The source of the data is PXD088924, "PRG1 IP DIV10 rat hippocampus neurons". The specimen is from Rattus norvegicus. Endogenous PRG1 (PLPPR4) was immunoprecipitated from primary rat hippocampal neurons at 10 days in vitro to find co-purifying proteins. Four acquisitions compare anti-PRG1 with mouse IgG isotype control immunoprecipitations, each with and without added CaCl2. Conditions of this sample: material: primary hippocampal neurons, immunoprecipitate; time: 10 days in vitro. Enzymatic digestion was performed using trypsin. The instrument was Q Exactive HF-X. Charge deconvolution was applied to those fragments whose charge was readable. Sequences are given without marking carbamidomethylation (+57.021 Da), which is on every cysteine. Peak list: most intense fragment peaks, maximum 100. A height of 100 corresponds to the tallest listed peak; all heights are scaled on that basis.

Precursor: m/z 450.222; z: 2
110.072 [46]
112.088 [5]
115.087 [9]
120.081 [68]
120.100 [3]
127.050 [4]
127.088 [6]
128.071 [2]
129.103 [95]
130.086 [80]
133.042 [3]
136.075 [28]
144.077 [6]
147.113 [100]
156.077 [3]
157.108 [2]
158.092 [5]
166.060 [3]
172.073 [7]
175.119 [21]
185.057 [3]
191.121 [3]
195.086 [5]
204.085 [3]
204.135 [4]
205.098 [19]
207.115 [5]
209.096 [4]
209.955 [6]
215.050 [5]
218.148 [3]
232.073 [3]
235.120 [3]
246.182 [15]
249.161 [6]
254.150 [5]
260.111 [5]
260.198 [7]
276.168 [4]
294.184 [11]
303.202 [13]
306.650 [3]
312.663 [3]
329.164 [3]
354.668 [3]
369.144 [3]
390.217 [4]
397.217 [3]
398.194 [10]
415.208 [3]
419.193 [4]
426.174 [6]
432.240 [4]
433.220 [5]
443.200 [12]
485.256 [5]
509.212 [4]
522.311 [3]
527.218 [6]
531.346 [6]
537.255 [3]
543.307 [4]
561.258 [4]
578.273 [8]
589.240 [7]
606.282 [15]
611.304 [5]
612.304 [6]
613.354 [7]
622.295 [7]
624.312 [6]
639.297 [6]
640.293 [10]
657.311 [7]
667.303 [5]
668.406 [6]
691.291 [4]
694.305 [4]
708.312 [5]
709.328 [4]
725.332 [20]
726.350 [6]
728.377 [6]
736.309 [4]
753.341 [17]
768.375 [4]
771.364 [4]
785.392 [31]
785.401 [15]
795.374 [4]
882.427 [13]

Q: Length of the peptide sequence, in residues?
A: 7 residues long.

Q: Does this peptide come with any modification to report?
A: None.

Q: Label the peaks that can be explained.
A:
y1 +K 147.11
y2 +F 294.18
y4 +RY 613.35
y5 +D 728.38
y6 +G 785.39
b2 +NG 172.07
b4 +DR 443.20
b6 +YF 753.34
y1-H2O 129.10
y1-NH3 130.09
y6-NH3 768.38
b4-NH3 426.17
b5-NH3 589.24
b6-NH3 736.31
a2 144.08
a4 415.21
imm(R-NH3) 112.09
imm(F) 120.08
imm(Y) 136.08

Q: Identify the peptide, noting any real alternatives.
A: NGDRYFK
Estimated confidence: 98%
Alternative assignments: none in contention

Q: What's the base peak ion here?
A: The annotation at m/z 147.113 is y1, which stands for the last residue (K), charge 1+.